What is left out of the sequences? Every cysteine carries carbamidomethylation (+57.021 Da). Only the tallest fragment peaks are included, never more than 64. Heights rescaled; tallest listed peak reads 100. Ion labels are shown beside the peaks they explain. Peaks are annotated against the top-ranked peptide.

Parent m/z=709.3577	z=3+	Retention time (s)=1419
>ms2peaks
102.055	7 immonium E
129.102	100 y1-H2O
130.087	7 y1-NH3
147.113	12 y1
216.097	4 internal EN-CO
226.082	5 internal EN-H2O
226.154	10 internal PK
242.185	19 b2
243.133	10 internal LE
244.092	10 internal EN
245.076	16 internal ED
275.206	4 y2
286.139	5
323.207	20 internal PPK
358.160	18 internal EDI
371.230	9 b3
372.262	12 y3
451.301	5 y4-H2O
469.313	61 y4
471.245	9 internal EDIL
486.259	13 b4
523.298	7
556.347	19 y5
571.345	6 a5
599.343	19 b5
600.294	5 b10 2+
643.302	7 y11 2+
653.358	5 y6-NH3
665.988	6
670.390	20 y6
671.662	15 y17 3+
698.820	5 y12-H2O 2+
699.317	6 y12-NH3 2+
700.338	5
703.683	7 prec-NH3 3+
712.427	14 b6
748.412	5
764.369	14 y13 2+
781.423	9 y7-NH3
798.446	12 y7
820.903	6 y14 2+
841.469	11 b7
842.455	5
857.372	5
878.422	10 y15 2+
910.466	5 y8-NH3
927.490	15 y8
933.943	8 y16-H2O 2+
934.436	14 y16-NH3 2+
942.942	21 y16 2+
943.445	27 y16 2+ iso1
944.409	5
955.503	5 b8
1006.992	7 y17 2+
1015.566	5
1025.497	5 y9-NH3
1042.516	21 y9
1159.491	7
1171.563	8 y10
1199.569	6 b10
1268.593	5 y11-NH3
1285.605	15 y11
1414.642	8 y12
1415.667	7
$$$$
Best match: LKEDILENEDEQNSPPKK
Conf.: 0.99
Mods: none; Elemental formula: C90H148N24O35; Theoretical neutral mass: 2125.0539 Da; Explained intensity: 92%; Bonds covered: 17 of 17; Neutral mass: 2125.051 Da

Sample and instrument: Recorded for this sample: run type: standard. Fragmentation was done with HCD. Origin: chemical peptide synthesis.